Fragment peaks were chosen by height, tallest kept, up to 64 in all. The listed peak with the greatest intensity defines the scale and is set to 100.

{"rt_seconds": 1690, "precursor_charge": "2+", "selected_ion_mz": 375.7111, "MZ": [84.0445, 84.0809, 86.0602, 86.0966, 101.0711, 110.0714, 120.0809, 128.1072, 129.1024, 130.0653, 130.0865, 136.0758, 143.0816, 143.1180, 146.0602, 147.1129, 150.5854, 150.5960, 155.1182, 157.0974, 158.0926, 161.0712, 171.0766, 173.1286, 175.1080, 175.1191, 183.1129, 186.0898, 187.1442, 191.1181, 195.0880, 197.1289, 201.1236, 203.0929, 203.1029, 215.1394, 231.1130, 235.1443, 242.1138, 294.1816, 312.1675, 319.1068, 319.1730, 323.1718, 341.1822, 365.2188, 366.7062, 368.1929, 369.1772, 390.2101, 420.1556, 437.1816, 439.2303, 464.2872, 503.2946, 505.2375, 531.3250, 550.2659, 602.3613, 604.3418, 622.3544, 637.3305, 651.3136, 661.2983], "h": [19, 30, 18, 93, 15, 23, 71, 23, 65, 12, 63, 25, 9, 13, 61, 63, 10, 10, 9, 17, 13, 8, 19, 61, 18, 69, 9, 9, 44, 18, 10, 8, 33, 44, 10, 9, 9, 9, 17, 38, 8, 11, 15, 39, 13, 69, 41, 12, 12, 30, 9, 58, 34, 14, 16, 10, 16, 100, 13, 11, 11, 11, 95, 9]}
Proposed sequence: QGTVAFK
Confidence: near certain, 99%
Precursor mass error: +0.6 ppm; Cleavages seen: 6 of 6; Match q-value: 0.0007; Source protein: Fibrillin-1 (FBN1, P35555); Location: 2381-2387; Protein's organism: Homo sapiens; Cleavage: one end was not made by the enzyme; Order not fixed by the main ion series: none
Marked peaks: 120.0809: immonium F | 365.2188: y3 | 129.1024: y1-H2O | 147.1129: y1 | 130.0865: y1-NH3 | 366.7062: p-H2O 2+ | 294.1816: y2 | 439.2303: b5-H2O | 84.0809: immonium K-NH3 | 84.0445: immonium Q-NH3 | 101.0711: a1 | 464.2872: y4 | 158.0926: a2 | 369.1772: b4-NH3 | 368.1929: b4-H2O | 622.3544: y6 | 604.3418: y6-H2O | 186.0898: b2

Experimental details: The analysed material came from Homo sapiens. Protease: trypsin. Acquisition: HCD on Orbitrap Fusion Lumos.